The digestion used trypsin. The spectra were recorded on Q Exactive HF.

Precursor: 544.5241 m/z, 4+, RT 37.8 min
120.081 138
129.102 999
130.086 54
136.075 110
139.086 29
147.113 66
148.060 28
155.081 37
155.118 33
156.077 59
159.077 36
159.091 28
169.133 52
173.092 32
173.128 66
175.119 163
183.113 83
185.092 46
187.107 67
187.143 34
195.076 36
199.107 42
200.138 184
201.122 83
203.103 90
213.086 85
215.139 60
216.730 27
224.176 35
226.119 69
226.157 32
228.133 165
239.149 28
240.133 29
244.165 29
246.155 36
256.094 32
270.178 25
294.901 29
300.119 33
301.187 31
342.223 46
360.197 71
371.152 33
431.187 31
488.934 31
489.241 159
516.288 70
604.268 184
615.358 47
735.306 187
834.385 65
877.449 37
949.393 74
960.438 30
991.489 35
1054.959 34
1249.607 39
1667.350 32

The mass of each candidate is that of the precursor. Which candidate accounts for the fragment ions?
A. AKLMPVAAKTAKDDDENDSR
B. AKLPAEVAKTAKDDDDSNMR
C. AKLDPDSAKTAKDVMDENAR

AKLDPDSAKTAKDVMDENAR, labeled C. Matches among the b and y ions: 2 for A, 2 for B and 9 for C.

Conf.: 0.99
Peak assignments: y1 at 175.119; y2 at 246.155; y3 at 360.197; y4 at 489.241; y5 at 604.268; y6 at 735.306; y7 at 834.385; y8 at 949.393; b2 at 200.138; b2-NH3 at 183.113; int. PDS at 300.119; int. AKT at 301.187; int. PDSA at 371.152